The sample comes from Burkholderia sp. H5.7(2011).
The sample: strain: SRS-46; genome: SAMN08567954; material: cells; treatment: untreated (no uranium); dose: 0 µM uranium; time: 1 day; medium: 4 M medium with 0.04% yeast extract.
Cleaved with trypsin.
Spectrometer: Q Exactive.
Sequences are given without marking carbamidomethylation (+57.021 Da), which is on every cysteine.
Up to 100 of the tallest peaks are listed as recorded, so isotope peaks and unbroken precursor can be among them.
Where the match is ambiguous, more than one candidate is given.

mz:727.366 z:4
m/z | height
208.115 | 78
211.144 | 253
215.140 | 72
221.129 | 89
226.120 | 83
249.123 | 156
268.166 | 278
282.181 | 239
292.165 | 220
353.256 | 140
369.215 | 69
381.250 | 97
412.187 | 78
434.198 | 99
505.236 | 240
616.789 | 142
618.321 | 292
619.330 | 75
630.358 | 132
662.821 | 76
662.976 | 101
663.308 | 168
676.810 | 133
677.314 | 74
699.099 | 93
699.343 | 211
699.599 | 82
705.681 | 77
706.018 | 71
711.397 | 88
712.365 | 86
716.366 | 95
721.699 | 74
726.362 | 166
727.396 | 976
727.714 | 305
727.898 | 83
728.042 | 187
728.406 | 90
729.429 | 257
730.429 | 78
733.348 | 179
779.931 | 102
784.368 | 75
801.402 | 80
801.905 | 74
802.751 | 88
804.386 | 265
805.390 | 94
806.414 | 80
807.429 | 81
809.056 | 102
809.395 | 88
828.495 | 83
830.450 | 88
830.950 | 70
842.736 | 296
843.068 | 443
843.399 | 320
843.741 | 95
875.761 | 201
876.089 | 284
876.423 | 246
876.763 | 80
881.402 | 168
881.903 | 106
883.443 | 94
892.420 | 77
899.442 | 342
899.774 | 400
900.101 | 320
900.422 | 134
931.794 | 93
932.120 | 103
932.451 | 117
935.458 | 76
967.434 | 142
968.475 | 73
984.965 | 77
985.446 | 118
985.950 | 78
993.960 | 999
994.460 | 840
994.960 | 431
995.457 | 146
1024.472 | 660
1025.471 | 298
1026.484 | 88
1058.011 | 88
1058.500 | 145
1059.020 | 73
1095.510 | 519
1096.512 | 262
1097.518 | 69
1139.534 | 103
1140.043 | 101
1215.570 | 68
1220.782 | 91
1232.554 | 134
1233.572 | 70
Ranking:
#1 LPAVTFYKPQGNLNMHAGYADIASGDR | 99%
Modifications: none
Monoisotopic mass: 2905.4181 Da
Intensity explained: 71%
Cleavages seen: 18 of 26
Precursor neutral mass: 2905.435 Da
Peak labels: 993.960 = y19^2; 994.460 = y19^2 isotope; 1024.472 = y10; 1095.510 = y11; 843.068 = y23^3 isotope; 994.960 = y19^2 2nd isotope; 899.774 = y25^3 isotope; 899.442 = y25^3; 900.101 = y25^3 2nd isotope; 843.399 = y23^3 2nd isotope; 1025.471 = y10 isotope; 842.736 = y23^3; 618.321 = y6; 876.089 = y24^3 isotope; 268.166 = PAV internal; 804.386 = y8; 1096.512 = y11 isotope; 211.144 = b2; 876.423 = y24^3 2nd isotope; 505.236 = y5; 282.181 = b3; 292.165 = YK internal; 875.761 = y24^3; 733.348 = y7; 663.308 = y19^3 isotope; 881.402 = y17^2; 249.123 = TF internal; 995.457 = y19^2 3rd isotope; 616.789 = y12^2; 967.434 = y9; 353.256 = a4; 1232.554 = y12; 985.446 = y19-17^2; 932.451 = y26^3 2nd isotope; 881.903 = y17^2 isotope; 1139.534 = y21^2; 932.120 = y26^3 isotope; 809.056 = y22^3; 1140.043 = y21^2 isotope; 662.976 = y19^3; 434.198 = y4; 381.250 = b4; 843.741 = y23^3 3rd isotope; 805.390 = y8 isotope; 931.794 = y26^3; 221.129 = TF-28 internal; 809.395 = y22^3 isotope; 1058.011 = y20^2; 226.120 = PQ internal; 801.402 = b22^3; 876.763 = y24^3 3rd isotope; 412.187 = TFY internal; 985.950 = y19-17^2 isotope; 984.965 = y19-18^2; 705.681 = y20^3; 619.330 = y6 isotope; 706.018 = y20^3 isotope; 369.215 = PAVT internal; 1097.518 = y11 2nd isotope